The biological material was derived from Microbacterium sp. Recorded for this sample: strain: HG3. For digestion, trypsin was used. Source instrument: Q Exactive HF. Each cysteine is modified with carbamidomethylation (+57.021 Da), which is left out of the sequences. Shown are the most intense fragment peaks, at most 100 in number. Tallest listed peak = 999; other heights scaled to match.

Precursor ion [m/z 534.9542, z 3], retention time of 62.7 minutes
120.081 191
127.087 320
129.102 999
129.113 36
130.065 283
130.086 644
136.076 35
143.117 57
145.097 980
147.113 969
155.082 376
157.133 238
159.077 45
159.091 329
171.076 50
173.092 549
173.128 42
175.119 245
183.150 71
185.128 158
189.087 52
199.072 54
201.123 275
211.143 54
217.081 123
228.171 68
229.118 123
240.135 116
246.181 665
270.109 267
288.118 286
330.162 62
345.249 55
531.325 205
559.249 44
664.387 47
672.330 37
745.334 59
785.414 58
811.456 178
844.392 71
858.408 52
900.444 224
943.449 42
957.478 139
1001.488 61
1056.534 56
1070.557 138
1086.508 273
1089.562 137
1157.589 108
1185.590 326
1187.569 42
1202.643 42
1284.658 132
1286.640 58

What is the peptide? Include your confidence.
1. ATDLLGERTDWVVK	secure

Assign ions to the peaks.
y(1)-H2O+ (129.102) | Imm-R (129.113) | y(1)-NH3+ (130.086) | a(2)+ (145.097) | y(1)+ (147.113) | b(2)-H2O+ (155.082) | Imm-W (159.091) | b(2)+ (173.092) | y(3)++ (173.128) | int(TD-CO) (189.087) | int(TD-H2O) (199.072) | int(DL-CO) (201.123) | int(TD) (217.081) | y(2)-H2O+ (228.171) | int(DL) (229.118) | y(2)+ (246.181) | b(3)-H2O+ (270.109) | b(3)+ (288.118) | int(TDL) (330.162) | y(3)+ (345.249) | y(4)+ (531.325) | y(9)+ (1089.562) | y(10)+ (1202.643)

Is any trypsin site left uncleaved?
1, after R8.

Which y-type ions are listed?
y1, y2, y3, y4, y9 and y10.